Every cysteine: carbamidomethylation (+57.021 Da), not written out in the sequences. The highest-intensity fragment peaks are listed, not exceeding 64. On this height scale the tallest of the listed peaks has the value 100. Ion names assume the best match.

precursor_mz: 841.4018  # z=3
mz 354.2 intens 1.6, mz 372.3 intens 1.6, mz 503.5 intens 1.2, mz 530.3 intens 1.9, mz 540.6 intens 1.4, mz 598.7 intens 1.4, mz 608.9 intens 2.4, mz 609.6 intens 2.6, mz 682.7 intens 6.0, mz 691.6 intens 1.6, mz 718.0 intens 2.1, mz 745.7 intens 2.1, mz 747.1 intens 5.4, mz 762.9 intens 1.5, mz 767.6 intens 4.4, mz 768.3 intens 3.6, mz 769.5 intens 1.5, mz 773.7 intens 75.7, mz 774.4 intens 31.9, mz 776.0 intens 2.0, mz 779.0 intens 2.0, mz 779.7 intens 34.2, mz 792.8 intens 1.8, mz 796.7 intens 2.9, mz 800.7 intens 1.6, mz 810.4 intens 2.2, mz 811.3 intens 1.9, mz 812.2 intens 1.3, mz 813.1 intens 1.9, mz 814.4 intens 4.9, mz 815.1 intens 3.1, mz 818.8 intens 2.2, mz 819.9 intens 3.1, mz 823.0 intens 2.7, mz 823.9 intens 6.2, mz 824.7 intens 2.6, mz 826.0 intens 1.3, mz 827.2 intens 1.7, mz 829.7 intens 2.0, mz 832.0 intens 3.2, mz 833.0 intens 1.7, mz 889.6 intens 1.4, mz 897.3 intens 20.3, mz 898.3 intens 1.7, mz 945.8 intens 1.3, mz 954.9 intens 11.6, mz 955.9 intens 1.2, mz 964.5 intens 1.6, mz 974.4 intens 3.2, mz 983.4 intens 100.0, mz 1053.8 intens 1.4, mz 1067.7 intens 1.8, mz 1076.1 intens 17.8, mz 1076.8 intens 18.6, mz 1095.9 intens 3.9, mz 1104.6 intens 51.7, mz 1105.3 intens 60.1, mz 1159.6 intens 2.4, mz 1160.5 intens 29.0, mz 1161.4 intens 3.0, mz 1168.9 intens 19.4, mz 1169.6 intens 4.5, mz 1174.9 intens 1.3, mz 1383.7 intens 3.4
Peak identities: y(10)^2 (608.9); y(12)^2 (747.1); y(15)^2 (897.3); y(16)^2 (954.9); y(17)^2 (983.4); y(18)^2 (1076.1); y(18)^3 (718.0); y(19)^2 (1104.6); y(20)^2 (1168.9); y(20)^3 (779.7); y(20)-NH3^2 (1160.5); b(8)-NH3 (814.4)
Likeliest peptide: SVQGWGDTAQEFGREELEEAKR
Confidence: 99%
PTMs: none
Molecular formula: C107H164N32O39
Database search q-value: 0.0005
Source protein: Mitochondrial outer membrane protein OM45 (OM45, P16547)
Position in protein: 219-240
Measured neutral mass: 2521.184 Da
Order not fixed by the main ion series: S1-V2, T8-Q10, E11-F12, G13-R22

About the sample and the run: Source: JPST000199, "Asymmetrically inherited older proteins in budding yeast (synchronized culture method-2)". Origin (species): Saccharomyces cerevisiae. Experimental condition: run type: fraction series; material: mother cells; time: one synchronized cell cycle from virgin G1 cells; fraction: 4. Peptides were produced with trypsin as the protease. Data were collected on LTQ Orbitrap. Fragment masses are of low resolution, good to about 0.5 m/z.